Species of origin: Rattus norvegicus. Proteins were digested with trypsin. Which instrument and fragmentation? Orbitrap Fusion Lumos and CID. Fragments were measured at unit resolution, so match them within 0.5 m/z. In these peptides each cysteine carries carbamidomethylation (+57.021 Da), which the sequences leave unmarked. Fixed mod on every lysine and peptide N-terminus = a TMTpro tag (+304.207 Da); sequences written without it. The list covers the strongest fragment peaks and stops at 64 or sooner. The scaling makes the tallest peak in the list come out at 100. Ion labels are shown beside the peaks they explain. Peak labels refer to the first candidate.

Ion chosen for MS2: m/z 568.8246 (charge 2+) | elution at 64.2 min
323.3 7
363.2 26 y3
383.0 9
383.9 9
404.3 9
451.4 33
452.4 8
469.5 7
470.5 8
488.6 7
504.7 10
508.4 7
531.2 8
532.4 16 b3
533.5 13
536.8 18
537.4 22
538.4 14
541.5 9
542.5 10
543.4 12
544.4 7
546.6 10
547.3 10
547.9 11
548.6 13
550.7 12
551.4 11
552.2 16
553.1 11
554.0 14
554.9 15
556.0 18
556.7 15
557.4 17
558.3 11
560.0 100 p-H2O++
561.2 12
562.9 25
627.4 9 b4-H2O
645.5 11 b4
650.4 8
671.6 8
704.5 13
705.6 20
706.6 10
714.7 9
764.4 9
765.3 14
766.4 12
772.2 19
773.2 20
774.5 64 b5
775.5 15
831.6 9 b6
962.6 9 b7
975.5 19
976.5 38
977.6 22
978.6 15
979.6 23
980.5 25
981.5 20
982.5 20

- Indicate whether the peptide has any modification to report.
  No modification to report.

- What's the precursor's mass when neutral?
  Mass (neutral) 1135.635 Da, computed as (m/z − 1.00728) × 2.

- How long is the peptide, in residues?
  It contains 8 residues.

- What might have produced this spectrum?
  GGLLEGMR
P(correct): 98%